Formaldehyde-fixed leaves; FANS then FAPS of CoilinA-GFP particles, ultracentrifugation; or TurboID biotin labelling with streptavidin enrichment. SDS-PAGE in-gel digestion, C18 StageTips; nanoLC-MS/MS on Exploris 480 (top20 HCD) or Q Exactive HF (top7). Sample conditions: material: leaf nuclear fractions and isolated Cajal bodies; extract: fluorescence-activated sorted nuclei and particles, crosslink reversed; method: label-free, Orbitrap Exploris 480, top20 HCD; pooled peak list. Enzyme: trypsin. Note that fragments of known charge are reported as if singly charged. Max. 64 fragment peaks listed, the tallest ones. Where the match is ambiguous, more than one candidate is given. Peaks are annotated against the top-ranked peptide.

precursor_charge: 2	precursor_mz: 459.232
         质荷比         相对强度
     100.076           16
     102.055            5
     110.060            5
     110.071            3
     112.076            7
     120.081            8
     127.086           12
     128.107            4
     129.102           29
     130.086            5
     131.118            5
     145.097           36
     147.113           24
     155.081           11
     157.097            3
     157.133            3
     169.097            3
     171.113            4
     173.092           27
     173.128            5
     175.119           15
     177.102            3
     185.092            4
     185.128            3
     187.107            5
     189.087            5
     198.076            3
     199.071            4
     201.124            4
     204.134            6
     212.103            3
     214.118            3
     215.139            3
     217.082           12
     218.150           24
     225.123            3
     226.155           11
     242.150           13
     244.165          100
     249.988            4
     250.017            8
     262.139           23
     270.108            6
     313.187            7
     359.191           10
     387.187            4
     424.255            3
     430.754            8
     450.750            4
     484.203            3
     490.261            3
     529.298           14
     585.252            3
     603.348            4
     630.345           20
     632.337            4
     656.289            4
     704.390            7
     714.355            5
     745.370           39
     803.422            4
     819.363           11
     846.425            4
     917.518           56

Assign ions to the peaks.
129.102  y1-H2O
130.086  y1-NH3
145.097  a2
147.113  y1
155.081  b2-H2O
171.113  int GI
173.092  b2
189.087  int TD-CO
199.071  int TD-H2O
217.082  int TD
226.155  y2-H2O
244.165  y2
270.108  b3-H2O
359.191  y3
387.187  int DTGI
529.298  y5
630.345  y6
656.289  b7-H2O
745.370  y7
846.425  y8

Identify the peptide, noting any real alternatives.
ATDTGIDPK (confidence 0.99)

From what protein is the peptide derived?
Ycf3-interacting protein 1, chloroplastic (E5KCJ8, Nicotiana tabacum), residues 195 to 203; the same sequence is also encoded elsewhere (other genes: 1).

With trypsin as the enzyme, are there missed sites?
It has none.